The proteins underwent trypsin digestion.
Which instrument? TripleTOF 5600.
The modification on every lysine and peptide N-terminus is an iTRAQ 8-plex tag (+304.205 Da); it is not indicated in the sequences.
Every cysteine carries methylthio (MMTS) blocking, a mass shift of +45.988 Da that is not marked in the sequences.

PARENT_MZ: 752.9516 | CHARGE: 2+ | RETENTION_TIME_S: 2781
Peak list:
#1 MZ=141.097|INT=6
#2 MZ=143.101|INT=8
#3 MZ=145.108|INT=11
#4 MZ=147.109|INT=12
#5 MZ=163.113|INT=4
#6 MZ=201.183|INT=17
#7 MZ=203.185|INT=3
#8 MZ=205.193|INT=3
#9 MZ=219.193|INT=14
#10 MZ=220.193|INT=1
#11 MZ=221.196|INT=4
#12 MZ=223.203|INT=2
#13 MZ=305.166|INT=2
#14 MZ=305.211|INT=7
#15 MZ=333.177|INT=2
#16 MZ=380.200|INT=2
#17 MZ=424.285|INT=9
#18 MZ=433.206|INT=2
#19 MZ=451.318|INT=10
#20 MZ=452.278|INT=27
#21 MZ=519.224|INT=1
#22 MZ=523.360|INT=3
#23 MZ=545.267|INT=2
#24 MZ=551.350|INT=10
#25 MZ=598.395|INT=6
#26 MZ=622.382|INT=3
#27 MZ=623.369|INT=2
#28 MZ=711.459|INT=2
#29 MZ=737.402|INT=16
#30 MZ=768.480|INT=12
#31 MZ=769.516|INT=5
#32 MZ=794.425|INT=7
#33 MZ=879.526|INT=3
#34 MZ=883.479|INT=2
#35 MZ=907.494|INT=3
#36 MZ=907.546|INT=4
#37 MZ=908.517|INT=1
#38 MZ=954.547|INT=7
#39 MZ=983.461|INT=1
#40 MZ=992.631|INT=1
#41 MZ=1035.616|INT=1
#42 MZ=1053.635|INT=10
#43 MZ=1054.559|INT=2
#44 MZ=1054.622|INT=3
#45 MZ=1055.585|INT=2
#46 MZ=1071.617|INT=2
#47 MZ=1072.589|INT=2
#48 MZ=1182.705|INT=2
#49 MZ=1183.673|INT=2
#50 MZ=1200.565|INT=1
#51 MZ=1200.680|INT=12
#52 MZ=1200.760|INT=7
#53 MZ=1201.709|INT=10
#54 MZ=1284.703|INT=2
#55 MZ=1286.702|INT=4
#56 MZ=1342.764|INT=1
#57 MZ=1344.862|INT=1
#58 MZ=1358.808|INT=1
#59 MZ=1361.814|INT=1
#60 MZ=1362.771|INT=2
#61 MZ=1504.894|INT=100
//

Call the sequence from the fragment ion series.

Since the precursor at m/z 752.9516 has charge 2+, its neutral mass is 1503.889 Da.

y ions read from the C-terminal end; the starting point is water plus a proton (19.018):
y1 451.318: +432.300 = K(+304.21)
y2 598.395: +147.077 = F
y(n) 954.547: +356.152 = an unassigned stretch
y(n) 1053.635: +99.088 = V
How far from the last y ion to MH+? 451.26 = F with the terminal +304.21

Reading the b ions from the N-terminus, with a proton (1.007) as the start:
b1 452.278: +451.271 = F with the terminal +304.21
b2 551.350: +99.072 = V
b3 622.382: +71.032 = A
b4 737.402: +115.020 = D
b5 794.425: +57.023 = G
b7 1054.559: +260.134 = a gap, perhaps F + L/I, or L/I + M(+15.99), or P + Y
From the final b ion to the full peptide (MH+, water subtracted): 432.33 = K(+304.21)

Given the precursor mass, the b ion at 794.425 and the y ion at 598.395 break bonds that are 113.08 apart: L/I

Matched peptide: FVADGIFK. Calculated mass: 1503.891 Da. Note that the steps do not separate L from I.

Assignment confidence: 99%
Peak labels: 305.21 cleaved tag, 424.29 a1, 433.21 int(DGIF), 451.32 y1, 452.28 b1, 523.36 a2, 551.35 b2, 598.40 y2, 622.38 b3, 711.46 y3, 737.40 b4, 768.48 y4, 794.43 b5, 954.55 y6, 1035.62 y7-H2O, 1053.64 y7, 1054.56 b7, 1504.89 precursor